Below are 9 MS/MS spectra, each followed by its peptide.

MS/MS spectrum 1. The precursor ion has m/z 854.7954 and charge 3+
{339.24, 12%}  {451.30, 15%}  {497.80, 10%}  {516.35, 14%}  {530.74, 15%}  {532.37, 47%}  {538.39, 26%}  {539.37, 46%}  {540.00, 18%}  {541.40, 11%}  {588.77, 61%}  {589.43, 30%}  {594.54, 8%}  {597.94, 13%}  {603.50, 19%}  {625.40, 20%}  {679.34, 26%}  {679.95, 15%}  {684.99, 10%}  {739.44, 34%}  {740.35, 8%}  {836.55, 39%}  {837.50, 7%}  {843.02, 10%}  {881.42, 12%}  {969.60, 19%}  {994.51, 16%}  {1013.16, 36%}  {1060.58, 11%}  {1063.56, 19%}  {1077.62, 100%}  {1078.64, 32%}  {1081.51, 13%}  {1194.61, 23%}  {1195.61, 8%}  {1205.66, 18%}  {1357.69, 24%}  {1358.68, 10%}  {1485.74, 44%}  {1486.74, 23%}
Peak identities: 451.30: y1, 538.39: y2, 625.40: y3, 739.44: y4, 1077.62: y7, 539.37: y7²⁺, 1205.66: y8, 603.50: y8²⁺, 684.99: y9²⁺, 881.42: b5, 994.51: b6, 497.80: b6²⁺, 1081.51: b7, 541.40: b7²⁺, 1194.61: b8, 597.94: b8²⁺, 1357.69: b9, 679.34: b9²⁺, 1485.74: b10, 969.60: b14²⁺, 1013.16: b15²⁺, 1060.58: y7-NH3, 594.54: y8-H2O²⁺, 1063.56: b7-H2O, 588.77: b8-H2O²⁺, 740.35: y4 iso1, 1078.64: y7 iso1, 1195.61: b8 iso1, 1358.68: b9 iso1, 1486.74: b10 iso1
Interpretation: (+304.21)-LSC(+57.02)SELSLYQPLQNSSK(+304.21)
Probability correct: 99%
PTMs: a TMTpro tag on the N-terminus, carbamidomethylation on C3 and a TMTpro tag on K17 | Formula: C99[13C]14H186N24[15N]4O36S | Species: Homo sapiens

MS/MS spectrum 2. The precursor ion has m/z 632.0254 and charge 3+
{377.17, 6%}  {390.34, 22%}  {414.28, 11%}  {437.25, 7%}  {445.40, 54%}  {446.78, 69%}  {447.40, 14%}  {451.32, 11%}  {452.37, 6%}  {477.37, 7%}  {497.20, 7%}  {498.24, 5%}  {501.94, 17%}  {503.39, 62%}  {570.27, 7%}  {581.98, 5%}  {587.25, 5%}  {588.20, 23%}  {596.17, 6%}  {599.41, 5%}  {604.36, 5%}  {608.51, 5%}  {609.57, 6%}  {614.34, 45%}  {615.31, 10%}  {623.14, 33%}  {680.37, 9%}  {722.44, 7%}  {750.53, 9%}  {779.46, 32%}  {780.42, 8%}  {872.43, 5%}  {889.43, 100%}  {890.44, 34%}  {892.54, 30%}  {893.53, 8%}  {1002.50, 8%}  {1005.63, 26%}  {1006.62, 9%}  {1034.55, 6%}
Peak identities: 377.17: y3, 889.43: y8, 445.40: y8²⁺, 1002.50: y9, 501.94: y9²⁺, 680.37: b3, 779.46: b4, 390.34: b4²⁺, 892.54: b5, 446.78: b5²⁺, 1005.63: b6, 503.39: b6²⁺, 872.43: y8-NH3, 750.53: b11-H2O²⁺, 780.42: b4 iso1, 890.44: y8 iso1, 893.53: b5 iso1, 1006.62: b6 iso1
Interpretation: (+304.21)-FVEVLLPNSTLSDR
Probability correct: 90%
PTMs: a TMTpro tag on the N-terminus | Formula: C79[13C]7H141N19[15N]2O26 | Species: Homo sapiens

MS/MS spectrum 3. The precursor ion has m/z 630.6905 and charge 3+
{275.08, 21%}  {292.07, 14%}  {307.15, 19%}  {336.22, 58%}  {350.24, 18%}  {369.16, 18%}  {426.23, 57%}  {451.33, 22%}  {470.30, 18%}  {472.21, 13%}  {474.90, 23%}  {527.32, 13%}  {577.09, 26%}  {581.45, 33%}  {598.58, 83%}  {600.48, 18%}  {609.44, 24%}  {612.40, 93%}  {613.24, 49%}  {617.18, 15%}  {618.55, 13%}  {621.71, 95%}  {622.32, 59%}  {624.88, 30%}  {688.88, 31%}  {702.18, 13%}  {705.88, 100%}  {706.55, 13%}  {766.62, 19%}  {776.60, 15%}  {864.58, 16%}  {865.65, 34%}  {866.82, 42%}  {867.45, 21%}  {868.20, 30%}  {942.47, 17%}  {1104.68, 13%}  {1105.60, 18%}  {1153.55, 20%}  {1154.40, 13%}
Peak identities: 617.18: y5, 942.47: y8, 472.21: y8²⁺, 1153.55: y10, 577.09: y10²⁺, 369.16: b1²⁺, 474.90: b3²⁺, 702.18: b7²⁺, 766.62: b8²⁺, 470.30: y4-H2O, 624.88: precursor-H2O³⁺, 1154.40: y10 iso1
Interpretation: (+304.21)-K(+304.21)PNPVEEEPSR
Probability correct: 90%
PTMs: a TMTpro tag on the N-terminus and a TMTpro tag on K1 | Formula: C70[13C]14H138N18[15N]4O26 | Species: Homo sapiens

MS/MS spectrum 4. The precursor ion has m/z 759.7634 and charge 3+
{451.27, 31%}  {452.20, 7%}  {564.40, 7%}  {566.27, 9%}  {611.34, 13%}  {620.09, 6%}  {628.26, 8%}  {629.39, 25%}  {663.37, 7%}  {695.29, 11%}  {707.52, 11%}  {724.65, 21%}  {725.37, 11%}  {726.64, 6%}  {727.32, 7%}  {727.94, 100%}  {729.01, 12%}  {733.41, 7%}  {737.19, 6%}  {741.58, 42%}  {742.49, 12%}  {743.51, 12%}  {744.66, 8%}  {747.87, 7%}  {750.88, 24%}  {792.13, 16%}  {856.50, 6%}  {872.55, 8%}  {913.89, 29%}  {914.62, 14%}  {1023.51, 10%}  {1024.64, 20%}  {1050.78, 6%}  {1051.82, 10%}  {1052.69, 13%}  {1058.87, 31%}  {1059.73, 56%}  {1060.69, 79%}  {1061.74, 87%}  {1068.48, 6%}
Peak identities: 451.27: y1, 566.27: y2, 695.29: y3, 564.40: y4²⁺, 628.26: y5²⁺, 663.37: b4, 792.13: b9²⁺, 856.50: b10²⁺, 913.89: b11²⁺, 452.20: y1 iso1
Interpretation: (+304.21)-GSTIETEQK(+304.21)EDK(+304.21)
Probability correct: 90%
PTMs: a TMTpro tag on the N-terminus, a TMTpro tag on K9 and a TMTpro tag on K12 | Formula: C79[13C]21H168N18[15N]6O34 | Species: Homo sapiens

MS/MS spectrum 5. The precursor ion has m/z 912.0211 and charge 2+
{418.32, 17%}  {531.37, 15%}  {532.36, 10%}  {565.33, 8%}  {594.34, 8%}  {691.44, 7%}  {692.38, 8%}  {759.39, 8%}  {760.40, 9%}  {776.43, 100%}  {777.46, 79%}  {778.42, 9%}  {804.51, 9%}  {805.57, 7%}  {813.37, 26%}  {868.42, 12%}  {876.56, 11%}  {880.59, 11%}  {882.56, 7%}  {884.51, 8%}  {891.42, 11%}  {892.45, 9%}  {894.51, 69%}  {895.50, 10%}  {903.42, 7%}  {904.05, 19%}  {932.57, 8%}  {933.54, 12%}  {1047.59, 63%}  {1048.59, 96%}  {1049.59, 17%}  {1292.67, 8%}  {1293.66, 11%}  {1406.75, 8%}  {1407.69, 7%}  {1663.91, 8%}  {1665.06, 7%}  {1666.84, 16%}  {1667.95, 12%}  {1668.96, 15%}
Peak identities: 565.33: y2, 776.43: y4, 891.42: y5, 1292.67: y8, 418.32: b1, 531.37: b2, 691.44: b3, 804.51: b4, 932.57: b5, 1047.59: b6, 759.39: y4-NH3
Interpretation: (+304.21)-LLC(+57.02)LQDPNNK(+304.21)
Probability correct: 99%
PTMs: a TMTpro tag on the N-terminus, carbamidomethylation on C3 and a TMTpro tag on K10 | Formula: C67[13C]14H137N17[15N]4O23S | Species: Homo sapiens

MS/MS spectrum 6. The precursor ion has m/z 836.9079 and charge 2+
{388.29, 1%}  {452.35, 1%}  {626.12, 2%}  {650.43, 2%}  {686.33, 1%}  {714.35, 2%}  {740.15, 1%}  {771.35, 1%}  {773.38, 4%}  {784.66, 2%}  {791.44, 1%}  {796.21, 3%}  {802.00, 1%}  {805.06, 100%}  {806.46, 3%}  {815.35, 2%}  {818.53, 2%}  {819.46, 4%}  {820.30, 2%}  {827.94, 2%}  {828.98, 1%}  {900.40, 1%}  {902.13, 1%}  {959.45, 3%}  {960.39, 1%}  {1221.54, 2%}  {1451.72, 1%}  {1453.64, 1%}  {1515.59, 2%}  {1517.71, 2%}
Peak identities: 773.38: y7, 959.45: y9, 1221.54: y11, 714.35: b3, 771.35: b4, 900.40: b5, 686.33: a3, 827.94: precursor-H2O²⁺, 960.39: y9 iso1
Interpretation: (+304.21)-M(+15.99)YVGEC(+57.02)QGPGVR
Probability correct: 90%
PTMs: a TMTpro tag on the N-terminus, oxidation on M1 and carbamidomethylation on C6 | Formula: C64[13C]7H114N18[15N]2O22S2 | Species: Homo sapiens

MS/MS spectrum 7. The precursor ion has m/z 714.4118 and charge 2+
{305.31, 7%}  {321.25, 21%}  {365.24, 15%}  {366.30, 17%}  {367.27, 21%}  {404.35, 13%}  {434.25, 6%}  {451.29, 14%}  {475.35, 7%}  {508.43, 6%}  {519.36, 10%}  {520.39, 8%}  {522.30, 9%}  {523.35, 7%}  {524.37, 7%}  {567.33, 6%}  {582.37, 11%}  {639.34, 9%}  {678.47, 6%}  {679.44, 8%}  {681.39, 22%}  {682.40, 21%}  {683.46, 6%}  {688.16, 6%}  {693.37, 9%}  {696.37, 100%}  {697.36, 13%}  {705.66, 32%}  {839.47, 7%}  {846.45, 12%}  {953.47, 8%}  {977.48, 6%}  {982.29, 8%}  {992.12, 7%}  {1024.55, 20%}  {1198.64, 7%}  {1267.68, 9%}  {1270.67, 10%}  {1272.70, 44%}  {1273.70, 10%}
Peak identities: 451.29: y1, 582.37: y2, 839.47: y5, 953.47: y6, 1024.55: y7, 404.35: b1, 475.35: b2, 846.45: b6, 977.48: b7, 434.25: y1-NH3, 693.37: y3-H2O, 705.66: precursor-H2O²⁺
Interpretation: (+304.21)-VANGAEMK(+304.21)
Probability correct: 98%
PTMs: a TMTpro tag on the N-terminus and a TMTpro tag on K8 | Formula: C49[13C]14H108N12[15N]4O18S | Species: Homo sapiens

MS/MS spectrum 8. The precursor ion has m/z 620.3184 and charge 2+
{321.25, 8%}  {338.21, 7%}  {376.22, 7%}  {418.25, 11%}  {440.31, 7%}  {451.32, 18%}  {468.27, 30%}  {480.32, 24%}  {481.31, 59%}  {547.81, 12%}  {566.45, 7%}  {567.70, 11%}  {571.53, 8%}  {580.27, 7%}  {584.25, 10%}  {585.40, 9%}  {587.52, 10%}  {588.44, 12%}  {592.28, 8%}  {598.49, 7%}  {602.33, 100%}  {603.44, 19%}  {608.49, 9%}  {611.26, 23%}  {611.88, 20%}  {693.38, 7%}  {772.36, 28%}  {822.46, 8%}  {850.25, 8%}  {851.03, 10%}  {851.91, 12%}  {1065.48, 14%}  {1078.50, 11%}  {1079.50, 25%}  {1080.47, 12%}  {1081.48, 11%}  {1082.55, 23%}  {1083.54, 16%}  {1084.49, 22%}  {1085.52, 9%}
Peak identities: 418.25: y3, 338.21: y5²⁺, 772.36: y6, 468.27: b1, 693.38: b3, 822.46: b4, 1065.48: b6, 440.31: a1, 611.26: precursor-H2O²⁺
Interpretation: (+304.21)-YPQEQDR
Probability correct: 95%
PTMs: a TMTpro tag on the N-terminus | Formula: C47[13C]7H83N13[15N]2O18 | Species: Homo sapiens

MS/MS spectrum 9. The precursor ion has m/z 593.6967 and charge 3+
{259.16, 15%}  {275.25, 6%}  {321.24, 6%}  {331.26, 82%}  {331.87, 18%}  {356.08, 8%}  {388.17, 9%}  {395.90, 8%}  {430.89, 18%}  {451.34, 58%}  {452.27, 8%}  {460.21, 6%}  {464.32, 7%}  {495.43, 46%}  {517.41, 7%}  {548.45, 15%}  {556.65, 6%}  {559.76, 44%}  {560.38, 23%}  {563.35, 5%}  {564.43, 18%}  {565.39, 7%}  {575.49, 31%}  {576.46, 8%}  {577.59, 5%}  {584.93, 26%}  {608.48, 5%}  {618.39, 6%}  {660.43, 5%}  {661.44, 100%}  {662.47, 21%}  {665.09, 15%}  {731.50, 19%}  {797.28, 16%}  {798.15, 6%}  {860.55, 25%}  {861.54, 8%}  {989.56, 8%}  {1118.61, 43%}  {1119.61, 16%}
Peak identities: 451.34: y1, 564.43: y2, 661.44: y3, 331.26: y3²⁺, 395.90: y4²⁺, 460.21: y5²⁺, 517.41: b2, 259.16: b2²⁺, 618.39: b3, 731.50: b4, 860.55: b5, 430.89: b5²⁺, 989.56: b6, 495.43: b6²⁺, 1118.61: b7, 559.76: b7²⁺, 608.48: b8²⁺, 665.09: b9²⁺, 452.27: y1 iso1, 565.39: y2 iso1, 662.47: y3 iso1, 861.54: b5 iso1, 1119.61: b7 iso1
Interpretation: (+304.21)-IVTLEEEPIK(+304.21)
Probability correct: 99%
PTMs: a TMTpro tag on the N-terminus and a TMTpro tag on K10 | Formula: C69[13C]14H141N13[15N]4O24 | Species: Homo sapiens

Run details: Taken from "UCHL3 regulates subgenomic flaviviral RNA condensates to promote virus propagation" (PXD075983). This sample is of Homo sapiens origin. The study asks which host proteins associate with Zika virus subgenomic flaviviral RNA (sfRNA) during infection. HEK293 cells expressing a BoxB-tagged sfRNA or a control RNA motif together with the BASU biotin ligase were infected with Zika virus or mock-infected, and biotinylated proteins were captured on streptavidin and quantified by isobaric-labelled LC-MS/MS. The sample: strain: HEK293; material: streptavidin pulldown of cell lysate; extract: biotinylated proteins (BASU proximity labelling, streptavidin enrichment); mixed conditions: ZIKV sfRNA-BoxB or control RNA motif, Zika virus or mock infection. The protein sample was treated with trypsin for digestion. How were the spectra acquired? On Q Exactive HF, using CID. Fragments were measured at unit resolution, so match them within 0.5 m/z.